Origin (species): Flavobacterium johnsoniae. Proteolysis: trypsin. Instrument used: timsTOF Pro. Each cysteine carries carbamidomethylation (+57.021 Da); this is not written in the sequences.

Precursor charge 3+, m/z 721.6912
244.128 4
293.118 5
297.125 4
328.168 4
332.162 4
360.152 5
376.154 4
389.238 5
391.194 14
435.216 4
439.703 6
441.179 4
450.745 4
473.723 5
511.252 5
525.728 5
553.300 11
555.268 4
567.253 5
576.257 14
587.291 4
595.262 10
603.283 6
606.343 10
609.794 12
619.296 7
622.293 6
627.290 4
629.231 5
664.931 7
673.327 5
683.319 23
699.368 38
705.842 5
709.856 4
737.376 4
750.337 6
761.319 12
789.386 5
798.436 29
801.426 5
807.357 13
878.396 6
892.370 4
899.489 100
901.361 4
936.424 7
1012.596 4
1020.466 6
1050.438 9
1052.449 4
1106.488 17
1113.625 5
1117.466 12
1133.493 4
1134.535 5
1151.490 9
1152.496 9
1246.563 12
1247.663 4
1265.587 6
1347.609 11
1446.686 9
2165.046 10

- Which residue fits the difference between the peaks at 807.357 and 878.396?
  The peaks are 71.039 apart, matching alanine (A) with residue mass 71.037.

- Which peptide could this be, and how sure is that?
  KDFPDFGAGDTITVFYEIK (high)

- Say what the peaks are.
  899.489: y7; 699.368: y5; 798.436: y6; 683.319: b13++; 576.257: b11++; 391.194: b3; 807.357: b7; 1246.563: b12-H2O; 1347.609: b13-H2O; 1152.496: b11 isotope; 1050.438: b10; 1151.490: b11; 1446.686: b14-H2O; 603.283: b5; 750.337: b6; 439.703: b8++; 878.396: b8; 1113.625: y9; 511.252: int(TVFY); 389.238: y3; 567.253: b11-H2O++; 525.728: b10++; 360.152: int(DFP); 244.128: b2; 1133.493: b11-H2O

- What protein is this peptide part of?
  Large ribosomal subunit protein bL19 (rplS, A5FHV5), residues 16 to 34.

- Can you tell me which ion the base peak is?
  m/z 899.489 is assigned as y7, that is, the last 7 residues (TVFYEIK), charge 1+.